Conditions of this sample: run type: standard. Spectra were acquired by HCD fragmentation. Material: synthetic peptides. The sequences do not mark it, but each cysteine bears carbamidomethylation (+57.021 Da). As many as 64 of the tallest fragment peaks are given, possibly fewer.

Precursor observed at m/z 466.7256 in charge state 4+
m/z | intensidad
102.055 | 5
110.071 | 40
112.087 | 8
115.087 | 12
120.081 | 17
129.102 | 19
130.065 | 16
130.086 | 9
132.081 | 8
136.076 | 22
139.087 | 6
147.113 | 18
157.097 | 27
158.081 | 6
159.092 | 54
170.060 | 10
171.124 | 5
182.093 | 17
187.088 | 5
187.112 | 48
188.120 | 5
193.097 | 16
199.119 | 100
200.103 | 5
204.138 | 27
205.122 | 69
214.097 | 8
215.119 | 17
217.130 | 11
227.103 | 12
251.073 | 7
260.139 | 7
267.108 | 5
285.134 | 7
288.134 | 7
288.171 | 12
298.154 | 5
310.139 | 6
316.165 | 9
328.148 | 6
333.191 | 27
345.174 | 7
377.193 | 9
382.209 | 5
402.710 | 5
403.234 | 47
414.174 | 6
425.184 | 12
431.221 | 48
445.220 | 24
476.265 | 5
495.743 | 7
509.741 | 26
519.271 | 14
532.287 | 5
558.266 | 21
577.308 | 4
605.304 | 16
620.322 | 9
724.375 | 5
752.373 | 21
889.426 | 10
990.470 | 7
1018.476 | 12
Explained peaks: y1 (147.113), y2 (333.191), y3 (519.271), y3²⁺ (260.139), y4 (620.322), b3 (377.193), b4 (476.265), b5 (605.304), b6 (752.373), b7 (889.426), b7²⁺ (445.220), b8 (1018.476), b8²⁺ (509.741), b9²⁺ (558.266), y1-H2O (129.102), y1-NH3 (130.086), y2-NH3 (316.165), a2 (193.097), a5 (577.308), a6 (724.375), internal PET-H2O (310.139), internal PET (328.148), internal EFH (414.174), internal RVEF (532.287), Imm-E (102.055), Imm-H (110.071), Imm-R-NH3 (112.087), Imm-F (120.081), Imm-Y (136.076), Imm-W (159.092)
Possible identities:
1. GYRVEFHEPETWWK (99%)
Theoretical neutral mass: 1862.8740 Da
Precursor mass error: -0.4 ppm
Share of listed intensity explained: 43%
Bonds covered: 11 of 13
Observed mass: 1862.873 Da
Residues the ladder does not order: G1-R3